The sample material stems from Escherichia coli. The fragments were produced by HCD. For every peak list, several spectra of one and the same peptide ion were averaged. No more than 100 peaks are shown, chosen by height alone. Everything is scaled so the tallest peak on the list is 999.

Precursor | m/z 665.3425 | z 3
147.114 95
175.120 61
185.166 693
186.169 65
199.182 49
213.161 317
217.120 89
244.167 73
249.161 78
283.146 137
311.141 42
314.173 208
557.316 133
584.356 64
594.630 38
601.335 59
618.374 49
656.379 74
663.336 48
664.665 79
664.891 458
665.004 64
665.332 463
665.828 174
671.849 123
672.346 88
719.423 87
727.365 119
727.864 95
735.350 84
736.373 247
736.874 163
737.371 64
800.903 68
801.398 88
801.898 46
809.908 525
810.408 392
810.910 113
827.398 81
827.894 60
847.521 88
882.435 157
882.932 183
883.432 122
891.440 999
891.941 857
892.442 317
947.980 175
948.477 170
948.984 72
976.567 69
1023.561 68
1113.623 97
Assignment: VLYFENDHEKTFRAPK, probability 99%
Modifications: none | Backbone bonds with an ion: 12 of 15 | Species: Escherichia coli | Order not fixed by the main ion series: N6-D7, F12-A14
Annotated peaks:
y1+	147.114
y2+	244.167
y5+	618.374
y6+	719.423
y7+	847.521
y8+	976.567
y9+	1113.623
y9++	557.316
y11++	671.849
y12++	736.373
y13++	809.908
y14++	891.440
y14+++	594.630
y15++	947.980
b2+	213.161
y11-NH3++	663.336
y12-H2O++	727.365
y13-H2O++	800.903
y13-NH3++	801.398
y14-H2O++	882.435
a2+	185.166
internal YF-CO	283.146
internal YF	311.141
a2+ isotope	186.169
y11++ isotope	672.346
y12-H2O++ isotope	727.864
y12++ isotope	736.874
y12++ 2nd isotope	737.371
y13-NH3++ isotope	801.898
y13++ isotope	810.408
y13++ 2nd isotope	810.910
y14-H2O++ isotope	882.932
y14-H2O++ 2nd isotope	883.432
y14++ isotope	891.941
y14++ 2nd isotope	892.442
y15++ isotope	948.477
y15++ 2nd isotope	948.984